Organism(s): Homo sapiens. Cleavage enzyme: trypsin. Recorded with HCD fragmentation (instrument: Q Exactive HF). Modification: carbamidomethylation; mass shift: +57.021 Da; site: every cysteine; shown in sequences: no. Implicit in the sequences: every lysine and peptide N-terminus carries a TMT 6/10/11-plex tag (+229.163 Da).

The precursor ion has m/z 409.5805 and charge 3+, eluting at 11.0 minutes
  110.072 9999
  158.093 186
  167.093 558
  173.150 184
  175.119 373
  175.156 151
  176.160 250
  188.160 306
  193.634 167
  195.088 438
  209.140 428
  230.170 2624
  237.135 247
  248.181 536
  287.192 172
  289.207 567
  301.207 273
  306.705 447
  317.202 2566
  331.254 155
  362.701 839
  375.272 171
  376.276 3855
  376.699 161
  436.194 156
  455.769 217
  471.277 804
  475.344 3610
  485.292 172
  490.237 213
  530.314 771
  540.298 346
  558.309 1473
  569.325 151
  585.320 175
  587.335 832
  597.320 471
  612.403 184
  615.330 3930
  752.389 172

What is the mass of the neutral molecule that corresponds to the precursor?
That works out to 1225.720 Da: (m/z − 1.00728) × 3.

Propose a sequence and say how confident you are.
SPGSGHVK
Certainty: very high, 99%
Other candidates: none

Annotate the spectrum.
y1 376.276
y2 475.344
y3 612.403
y3^2+ 306.705
y7^2+ 455.769
b1 317.202
b3 471.277
b4 558.309
b5 615.330
b6 752.389
b6^2+ 376.699
b4-H2O 540.298
b5-H2O 597.320
a1 289.207
a4 530.314
a5 587.335
internal GH-CO 167.093
internal GH 195.088
internal HV-CO 209.140
internal HV 237.135
internal PGSGH 436.194
Imm-H 110.072
cleaved tag 230.170

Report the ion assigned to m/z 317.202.
For m/z 317.202, the assignment is b1: the first residue (S), charge 1+.